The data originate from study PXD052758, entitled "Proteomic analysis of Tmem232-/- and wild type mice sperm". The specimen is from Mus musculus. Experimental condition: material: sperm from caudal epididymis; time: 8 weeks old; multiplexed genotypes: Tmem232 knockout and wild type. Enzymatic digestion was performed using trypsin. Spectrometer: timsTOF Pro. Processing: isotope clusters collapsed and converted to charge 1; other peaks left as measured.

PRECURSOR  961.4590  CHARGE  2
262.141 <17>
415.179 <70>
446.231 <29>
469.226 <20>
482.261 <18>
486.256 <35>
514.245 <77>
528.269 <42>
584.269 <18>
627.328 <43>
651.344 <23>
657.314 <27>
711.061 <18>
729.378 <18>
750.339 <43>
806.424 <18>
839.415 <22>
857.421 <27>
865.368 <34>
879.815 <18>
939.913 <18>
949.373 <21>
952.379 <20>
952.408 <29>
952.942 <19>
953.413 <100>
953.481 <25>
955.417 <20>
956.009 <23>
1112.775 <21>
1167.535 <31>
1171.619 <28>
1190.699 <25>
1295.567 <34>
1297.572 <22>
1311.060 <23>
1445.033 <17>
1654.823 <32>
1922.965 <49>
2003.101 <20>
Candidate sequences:
  AVEDVLETLSDIDEMSR | probable
PTMs: none
Theoretical neutral mass: 1920.8986 Da
Error: +2.5 ppm
Share of listed intensity explained: 33%
Bond coverage: 7 of 16
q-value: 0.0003
Measured neutral mass: 1920.903 Da
Order taken from the database: A1-D4, E7-T8, I12-R17
Peaks accounted for:
  415.179 b4
  514.245 b5
  627.328 b6
  750.339 y6
  839.415 b8-H2O
  857.421 b8
  865.368 y7
  952.408 y8
  952.942 precursor-NH3++
  1295.567 y11